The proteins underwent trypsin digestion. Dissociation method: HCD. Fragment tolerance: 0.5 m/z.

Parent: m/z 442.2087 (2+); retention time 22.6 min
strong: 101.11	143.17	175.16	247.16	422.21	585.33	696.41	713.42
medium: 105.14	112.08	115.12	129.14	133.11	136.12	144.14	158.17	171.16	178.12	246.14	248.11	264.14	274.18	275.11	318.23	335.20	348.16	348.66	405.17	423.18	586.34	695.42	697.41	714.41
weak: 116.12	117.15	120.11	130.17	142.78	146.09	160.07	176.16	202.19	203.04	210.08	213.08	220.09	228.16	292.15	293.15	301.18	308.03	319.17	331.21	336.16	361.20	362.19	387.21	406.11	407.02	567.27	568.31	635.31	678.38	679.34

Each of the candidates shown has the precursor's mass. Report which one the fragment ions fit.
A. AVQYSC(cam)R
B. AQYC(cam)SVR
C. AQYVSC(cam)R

The answer is A. The b and y ions that match come to 8 for A, 4 for B and 4 for C.

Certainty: near certain, 99%
Annotated peaks:
- 136.12: Y immonium
- 143.17: a2
- 158.17: y1-17
- 171.16: b2
- 175.16: y1
- 318.23: y2-17
- 335.20: y2
- 405.17: y3-17
- 406.11: y3-17 13C
- 422.21: y3
- 423.18: y3 13C
- 567.27: y4-18
- 568.31: y4-17
- 585.33: y4
- 586.34: y4 13C
- 695.42: y5-18
- 696.41: y5-17
- 697.41: y5-17 13C
- 713.42: y5
- 714.41: y5 13C